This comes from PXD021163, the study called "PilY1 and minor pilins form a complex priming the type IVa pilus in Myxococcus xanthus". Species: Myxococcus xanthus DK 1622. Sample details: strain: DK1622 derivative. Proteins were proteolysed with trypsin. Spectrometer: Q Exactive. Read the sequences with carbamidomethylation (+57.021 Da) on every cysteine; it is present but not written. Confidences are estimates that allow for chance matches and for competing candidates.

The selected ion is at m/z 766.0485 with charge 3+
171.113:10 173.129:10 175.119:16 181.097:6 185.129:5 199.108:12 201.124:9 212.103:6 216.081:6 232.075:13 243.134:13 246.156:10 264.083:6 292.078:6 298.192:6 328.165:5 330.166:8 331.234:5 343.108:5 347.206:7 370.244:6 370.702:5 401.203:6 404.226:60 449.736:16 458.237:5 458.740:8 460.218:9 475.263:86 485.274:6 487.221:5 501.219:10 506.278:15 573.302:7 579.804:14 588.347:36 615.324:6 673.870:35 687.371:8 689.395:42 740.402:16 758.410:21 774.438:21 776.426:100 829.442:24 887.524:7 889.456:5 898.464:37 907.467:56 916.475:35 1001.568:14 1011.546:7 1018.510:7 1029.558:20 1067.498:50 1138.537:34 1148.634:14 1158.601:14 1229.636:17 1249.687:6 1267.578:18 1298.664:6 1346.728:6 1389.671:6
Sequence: KIQDTTAASLEACMSTIAGTAR
ID confidence: confident, 99%
Other candidates: none
Mass error: +1.6 ppm
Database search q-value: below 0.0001
Observed mass: 2295.124 Da
Residues the ladder does not order: K1-Q3
Annotation: y1 175.12, y2 246.16, y3 347.21, y4 404.23, y5 475.26, y6 588.35, y7 689.40, y8 776.43, y9 907.47, y10 1067.50, y11 1138.54, y12 1267.58, b3 370.24, b4 485.27, b6 687.37, b7 758.41, b8 829.44, b9 916.48, b9++ 458.74, b10 1029.56, b11 1158.60, b11++ 579.80, b12 1229.64, b12++ 615.32, b13 1389.67, y5-NH3 458.24, y9-H2O 889.46, b7-H2O++ 370.70, b9-H2O 898.46, b9-H2O++ 449.74, b10-H2O 1011.55, b10-H2O++ 506.28, SL-CO internal 173.13, SL internal 201.12, AC internal 232.08, LE internal 243.13, CM-CO internal 264.08, CM internal 292.08, SLE internal 330.17, ASLE internal 401.20
Probable co-eluting peptide: LAPTFNISEQVALK [z=2] - b2 185.13, y3 331.23, y7 774.44, y8 887.52, y9 1001.57, y10 1148.63, y11 1249.69, y12 1346.73